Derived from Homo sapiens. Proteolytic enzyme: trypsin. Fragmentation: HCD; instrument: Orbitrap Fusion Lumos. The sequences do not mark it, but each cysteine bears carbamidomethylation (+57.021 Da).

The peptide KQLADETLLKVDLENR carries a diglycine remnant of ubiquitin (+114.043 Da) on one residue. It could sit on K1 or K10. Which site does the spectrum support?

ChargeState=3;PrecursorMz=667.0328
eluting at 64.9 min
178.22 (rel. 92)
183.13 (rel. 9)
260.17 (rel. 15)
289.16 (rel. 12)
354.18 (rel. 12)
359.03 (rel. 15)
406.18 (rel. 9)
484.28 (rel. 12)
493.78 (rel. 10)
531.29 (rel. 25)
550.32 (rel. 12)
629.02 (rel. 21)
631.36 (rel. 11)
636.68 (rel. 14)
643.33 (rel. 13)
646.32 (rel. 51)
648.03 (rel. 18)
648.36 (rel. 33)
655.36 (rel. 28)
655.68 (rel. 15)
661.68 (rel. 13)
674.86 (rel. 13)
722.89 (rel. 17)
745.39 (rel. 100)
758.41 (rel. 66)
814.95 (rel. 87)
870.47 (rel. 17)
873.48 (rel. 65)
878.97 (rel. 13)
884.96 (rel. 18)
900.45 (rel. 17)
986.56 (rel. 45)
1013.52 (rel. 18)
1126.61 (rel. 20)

The site is K1, and the peptide is written K[+114.0429]QLADETLLKVDLENR. y13^2 at 758.41, y14^2 at 814.95 and y7 at 873.48 will fit K1 but will not fit K10.

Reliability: very high
Peak annotations: y2 (289.16); y4 (531.29); y5 (646.32); y6 (745.39); y7 (873.48); y8 (986.56); y8^2 (493.78); y9^2 (550.32); y12^2 (722.89); y13^2 (758.41); y14^2 (814.95); y15^2 (878.97); b3 (484.28); b7 (900.45); b8 (1013.52); b9 (1126.61); y15-NH3^2 (870.47); b2-NH3 (354.18)